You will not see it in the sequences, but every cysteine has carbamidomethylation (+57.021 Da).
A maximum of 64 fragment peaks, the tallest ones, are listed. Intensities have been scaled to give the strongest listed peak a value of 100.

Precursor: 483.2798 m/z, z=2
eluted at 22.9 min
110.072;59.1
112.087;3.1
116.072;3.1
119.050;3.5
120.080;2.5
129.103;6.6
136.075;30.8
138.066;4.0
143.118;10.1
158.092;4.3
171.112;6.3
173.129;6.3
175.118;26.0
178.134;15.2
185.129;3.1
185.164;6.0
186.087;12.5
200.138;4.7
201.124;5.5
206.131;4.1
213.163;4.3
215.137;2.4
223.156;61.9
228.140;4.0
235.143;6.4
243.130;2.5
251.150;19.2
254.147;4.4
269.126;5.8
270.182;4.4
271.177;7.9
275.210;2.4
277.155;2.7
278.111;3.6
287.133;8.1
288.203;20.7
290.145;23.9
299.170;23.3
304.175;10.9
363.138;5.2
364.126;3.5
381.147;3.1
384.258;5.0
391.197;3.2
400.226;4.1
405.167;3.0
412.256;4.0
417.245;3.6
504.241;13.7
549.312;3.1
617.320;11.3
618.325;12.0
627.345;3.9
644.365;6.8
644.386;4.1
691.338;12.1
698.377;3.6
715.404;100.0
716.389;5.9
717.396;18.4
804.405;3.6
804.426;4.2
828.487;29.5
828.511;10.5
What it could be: {"HIANIIER": "99%"}
Mods: none; Cleavages seen: 5 of 7; Protein match: Intraflagellar transport protein 70A2 (Ift70a2, A2AKQ8); Location: 209-216
Explained peaks: y1 (175.118), y3 (417.245), y5 (644.365), y6 (715.404), y7 (828.487), b2 (251.150), b5 (549.312), y1-NH3 (158.092), y2-NH3 (287.133), y5-NH3 (627.345), y6-NH3 (698.377), b3-H2O (304.175), b6-H2O (644.386), a2 (223.156), internal IA (185.129), internal AN (186.087), internal IAN (299.170), internal IANI (412.256), H immonium (110.072), R-NH3 immonium (112.087)

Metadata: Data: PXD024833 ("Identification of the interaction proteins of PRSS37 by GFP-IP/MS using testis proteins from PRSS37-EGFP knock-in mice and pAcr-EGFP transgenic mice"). organism=Mus musculus. Sample details: material: testis; genotype: PRSS37-EGFP knock-in heterozygous; extract: anti-GFP immunoprecipitation. Proteins were digested with trypsin. MS instrument: TripleTOF 5600.